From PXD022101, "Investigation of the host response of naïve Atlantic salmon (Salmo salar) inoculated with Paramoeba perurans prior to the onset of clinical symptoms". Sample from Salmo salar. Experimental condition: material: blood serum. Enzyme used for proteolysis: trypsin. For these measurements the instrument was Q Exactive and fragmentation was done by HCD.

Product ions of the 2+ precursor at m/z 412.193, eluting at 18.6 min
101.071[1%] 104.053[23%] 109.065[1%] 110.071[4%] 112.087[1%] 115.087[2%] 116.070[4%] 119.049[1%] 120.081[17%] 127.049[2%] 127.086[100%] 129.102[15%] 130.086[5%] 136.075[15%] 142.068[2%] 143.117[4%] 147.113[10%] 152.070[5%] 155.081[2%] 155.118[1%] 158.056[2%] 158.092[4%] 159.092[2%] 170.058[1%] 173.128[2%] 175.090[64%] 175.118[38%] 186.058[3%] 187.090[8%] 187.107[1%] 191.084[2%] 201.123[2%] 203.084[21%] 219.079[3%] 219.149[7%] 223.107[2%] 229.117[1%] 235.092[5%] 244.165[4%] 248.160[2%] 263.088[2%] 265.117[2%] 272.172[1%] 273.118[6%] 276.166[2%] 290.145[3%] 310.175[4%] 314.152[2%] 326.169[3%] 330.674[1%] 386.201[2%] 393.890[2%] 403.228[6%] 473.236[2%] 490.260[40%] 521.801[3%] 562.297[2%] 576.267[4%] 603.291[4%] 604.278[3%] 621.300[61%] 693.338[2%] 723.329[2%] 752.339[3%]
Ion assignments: imm M at 104.053, imm R-17 at 112.087, y1-17 at 158.092, int(SL-28) at 173.128, a2 at 175.090, y1 at 175.118, int(MS-28) at 191.084, int(SL) at 201.123, b2 at 203.084, int(MS) at 219.079, int(LD) at 229.117, int(MM-28) at 235.092, int(MM) at 263.088, y2-17 at 273.118, y2 at 290.145, y3-17 at 386.201, y3 at 403.228, y4-17 at 473.236, y4 at 490.260, y5-18 at 603.291, y5-17 at 604.278, y5 at 621.300, y6 at 752.339
Sequence: AMMSLDR
How sure: firm
Modifications: none; Formula: C32H58N10O11S2; Bonds covered: 6 of 6; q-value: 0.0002; Measured neutral mass: 822.371 Da; Stretches of unproven order: none